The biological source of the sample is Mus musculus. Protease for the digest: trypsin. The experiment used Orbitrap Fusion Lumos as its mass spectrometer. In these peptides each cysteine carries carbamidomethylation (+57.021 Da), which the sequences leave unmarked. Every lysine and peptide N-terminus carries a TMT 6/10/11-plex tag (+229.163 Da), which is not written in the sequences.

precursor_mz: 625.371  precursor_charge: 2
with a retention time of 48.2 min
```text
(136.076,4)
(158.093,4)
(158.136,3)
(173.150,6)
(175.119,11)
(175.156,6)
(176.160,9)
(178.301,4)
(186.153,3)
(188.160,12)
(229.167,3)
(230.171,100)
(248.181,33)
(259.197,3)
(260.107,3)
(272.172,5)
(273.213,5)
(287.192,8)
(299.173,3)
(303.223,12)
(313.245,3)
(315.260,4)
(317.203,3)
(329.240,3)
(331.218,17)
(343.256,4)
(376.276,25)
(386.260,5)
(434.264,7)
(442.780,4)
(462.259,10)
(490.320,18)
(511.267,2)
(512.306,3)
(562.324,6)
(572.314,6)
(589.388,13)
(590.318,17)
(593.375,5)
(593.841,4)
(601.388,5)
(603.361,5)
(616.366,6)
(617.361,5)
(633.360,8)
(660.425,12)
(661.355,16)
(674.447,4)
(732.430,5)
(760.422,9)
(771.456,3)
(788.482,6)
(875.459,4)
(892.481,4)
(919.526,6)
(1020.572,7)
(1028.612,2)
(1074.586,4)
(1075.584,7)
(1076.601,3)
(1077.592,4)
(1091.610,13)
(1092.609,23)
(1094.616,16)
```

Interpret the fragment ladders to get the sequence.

The neutral mass of the precursor (m/z 625.371, 2+) is 1248.727 Da.

The y ions, taken from the C-terminus, build up from water plus a proton (19.018):
y1 376.276: +357.258 = K(+229.16)
y2 490.320: +114.044 = N
y3 589.388: +99.068 = V
y4 660.425: +71.037 = A
y5 788.482: +128.057 = Q
y6 919.526: +131.044 = M
Going from the last y ion to the whole peptide (MH+): 330.21 = T with the terminal +229.16

From a start of one proton (1.007), the b ions read from the N-terminal end:
b1 331.218: +330.211 = T with the terminal +229.16
b2 462.259: +131.041 = M
b3 590.318: +128.059 = Q
b4 661.355: +71.037 = A
b5 760.422: +99.067 = V
Subtracting water and the last b ion from MH+: 471.30 = a gap that fits K(+229.16) + N (order open)

TMQAVNK matches; calculated mass 1248.727 Da.

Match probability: 99%
Peak assignments:
- 230.171: tag ion
- 299.173: QAV internal
- 303.223: a1
- 331.218: b1
- 376.276: y1
- 434.264: a2
- 462.259: b2
- 490.320: y2
- 562.324: a3
- 589.388: y3
- 590.318: b3
- 616.366: precursor-H2O++
- 633.360: a4
- 660.425: y4
- 661.355: b4
- 732.430: a5
- 760.422: b5
- 771.456: y5-NH3
- 788.482: y5
- 919.526: y6